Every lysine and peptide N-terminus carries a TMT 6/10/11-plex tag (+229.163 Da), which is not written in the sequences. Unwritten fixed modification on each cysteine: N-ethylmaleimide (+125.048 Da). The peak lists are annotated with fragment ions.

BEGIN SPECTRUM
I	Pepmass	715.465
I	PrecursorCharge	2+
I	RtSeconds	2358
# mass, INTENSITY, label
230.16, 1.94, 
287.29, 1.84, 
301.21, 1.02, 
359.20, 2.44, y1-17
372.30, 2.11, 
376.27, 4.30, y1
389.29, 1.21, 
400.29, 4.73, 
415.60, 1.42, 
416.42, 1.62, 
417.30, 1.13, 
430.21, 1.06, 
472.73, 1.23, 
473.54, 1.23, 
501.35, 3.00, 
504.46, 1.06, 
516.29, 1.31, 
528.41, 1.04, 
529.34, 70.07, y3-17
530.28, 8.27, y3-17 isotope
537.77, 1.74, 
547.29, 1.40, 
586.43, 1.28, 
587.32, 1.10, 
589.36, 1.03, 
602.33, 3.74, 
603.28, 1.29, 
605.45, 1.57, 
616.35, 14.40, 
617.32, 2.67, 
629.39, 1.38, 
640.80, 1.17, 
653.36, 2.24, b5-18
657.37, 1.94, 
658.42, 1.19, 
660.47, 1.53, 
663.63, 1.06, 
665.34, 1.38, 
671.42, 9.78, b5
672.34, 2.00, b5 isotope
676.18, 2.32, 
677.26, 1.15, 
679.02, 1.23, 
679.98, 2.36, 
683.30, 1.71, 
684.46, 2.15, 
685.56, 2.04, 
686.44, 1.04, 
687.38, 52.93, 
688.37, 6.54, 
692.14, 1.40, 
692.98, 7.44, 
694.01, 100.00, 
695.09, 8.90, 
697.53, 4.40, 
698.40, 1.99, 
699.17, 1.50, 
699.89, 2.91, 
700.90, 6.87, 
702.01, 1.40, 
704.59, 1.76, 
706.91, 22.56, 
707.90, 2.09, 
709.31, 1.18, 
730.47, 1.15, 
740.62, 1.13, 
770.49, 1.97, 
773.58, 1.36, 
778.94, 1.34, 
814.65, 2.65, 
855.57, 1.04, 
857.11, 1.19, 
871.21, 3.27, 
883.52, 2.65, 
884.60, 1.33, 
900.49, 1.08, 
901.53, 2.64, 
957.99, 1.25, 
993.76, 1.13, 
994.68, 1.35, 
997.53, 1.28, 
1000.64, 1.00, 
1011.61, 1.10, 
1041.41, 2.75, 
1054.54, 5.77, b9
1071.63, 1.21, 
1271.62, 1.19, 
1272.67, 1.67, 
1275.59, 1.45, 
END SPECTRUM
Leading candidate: ATAVVVNIGK, high, 98%
Modified residues: only the fixed ones
Chemical formula: C59[13C]8H118N14[15N]2O17
Calculated monoisotopic mass: 1428.9070 Da
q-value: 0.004
Protein match: Bifunctional phosphoribosylaminoimidazole carboxylase/phosphoribosylaminoimidazole succinocarboxamide synthetase (Paics, Q9DCL9)
Order taken from the database: A1-V5, V6-G9

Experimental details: Species sampled: Mus musculus. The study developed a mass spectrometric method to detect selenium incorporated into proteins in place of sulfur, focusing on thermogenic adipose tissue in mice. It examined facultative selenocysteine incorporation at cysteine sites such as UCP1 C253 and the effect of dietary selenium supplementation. The proteins had been digested by trypsin. Spectra were recorded on LTQ Orbitrap Velos using CID fragmentation. Expect fragment mass errors of up to 0.5 m/z.